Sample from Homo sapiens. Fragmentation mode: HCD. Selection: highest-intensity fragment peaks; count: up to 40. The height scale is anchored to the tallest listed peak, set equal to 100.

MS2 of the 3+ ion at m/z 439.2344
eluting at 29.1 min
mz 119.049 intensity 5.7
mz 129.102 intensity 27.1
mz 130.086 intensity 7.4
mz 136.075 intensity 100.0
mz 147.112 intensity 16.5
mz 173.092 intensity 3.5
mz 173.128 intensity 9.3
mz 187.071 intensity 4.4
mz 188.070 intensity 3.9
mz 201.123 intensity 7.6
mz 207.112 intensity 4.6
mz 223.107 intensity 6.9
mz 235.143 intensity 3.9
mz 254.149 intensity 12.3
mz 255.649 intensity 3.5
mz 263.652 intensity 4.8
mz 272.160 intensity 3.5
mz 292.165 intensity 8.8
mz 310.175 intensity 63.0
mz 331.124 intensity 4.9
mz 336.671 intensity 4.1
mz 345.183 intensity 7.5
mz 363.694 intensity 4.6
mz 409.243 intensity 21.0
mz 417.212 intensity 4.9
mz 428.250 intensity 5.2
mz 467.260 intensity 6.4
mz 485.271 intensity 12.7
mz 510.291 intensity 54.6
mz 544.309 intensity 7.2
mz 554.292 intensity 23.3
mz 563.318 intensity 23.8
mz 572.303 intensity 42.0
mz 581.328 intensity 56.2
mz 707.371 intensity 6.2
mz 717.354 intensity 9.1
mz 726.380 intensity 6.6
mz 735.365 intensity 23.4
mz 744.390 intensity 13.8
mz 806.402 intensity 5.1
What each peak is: {"147.11": "y1", "310.18": "y2", "409.24": "y3", "510.29": "y4", "255.65": "y4^2", "581.33": "y5", "744.39": "y6", "428.25": "b4", "485.27": "b5", "572.30": "b6", "735.37": "b7", "806.40": "b8", "129.10": "y1-18", "130.09": "y1-17", "292.17": "y2-18", "563.32": "y5-18", "726.38": "y6-18", "363.69": "y6-18^2", "467.26": "b5-18", "554.29": "b6-18", "717.35": "b7-18", "544.31": "a6", "707.37": "a7", "173.09": "internal AT", "173.13": "internal TV-28", "187.07": "internal GE", "201.12": "internal TV", "254.15": "internal ATV-18", "272.16": "internal ATV", "331.12": "internal GEGS", "136.08": "imm. Y"}
Top candidate: KLGEGSYATVYK 0.99
Monoisotopic mass: 1314.6820 Da; Precursor mass error: -0.5 ppm; Share of listed intensity explained: 93%; Neutral mass: 1314.681 Da; Stretches of unproven order: K1-E4